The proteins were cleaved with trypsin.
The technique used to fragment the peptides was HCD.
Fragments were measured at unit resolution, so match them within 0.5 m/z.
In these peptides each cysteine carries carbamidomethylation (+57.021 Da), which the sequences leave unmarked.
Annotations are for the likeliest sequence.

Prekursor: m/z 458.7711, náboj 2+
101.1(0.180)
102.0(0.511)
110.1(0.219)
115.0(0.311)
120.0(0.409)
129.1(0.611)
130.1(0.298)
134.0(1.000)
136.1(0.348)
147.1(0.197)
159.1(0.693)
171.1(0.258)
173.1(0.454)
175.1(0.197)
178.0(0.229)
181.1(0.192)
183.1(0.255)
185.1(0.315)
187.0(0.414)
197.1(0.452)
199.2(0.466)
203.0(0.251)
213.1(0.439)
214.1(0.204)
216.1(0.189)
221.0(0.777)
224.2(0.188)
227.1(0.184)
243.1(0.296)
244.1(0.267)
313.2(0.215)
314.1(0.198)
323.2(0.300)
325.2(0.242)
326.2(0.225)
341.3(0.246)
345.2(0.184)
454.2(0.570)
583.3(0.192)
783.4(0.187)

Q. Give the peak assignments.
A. 134.0: y1 | 221.0: y2 | 341.3: b3 | 454.2: b4 | 783.4: b7 | 203.0: y2-H2O | 224.2: b2-H2O | 323.2: b3-H2O | 101.1: a1 | 313.2: a3

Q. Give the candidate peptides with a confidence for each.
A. KLVIIESD 98%

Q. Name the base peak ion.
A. The peak at m/z 134.0 belongs to y1, i.e. the last residue (D), charge 1+.

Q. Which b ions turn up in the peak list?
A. b3, b4 and b7.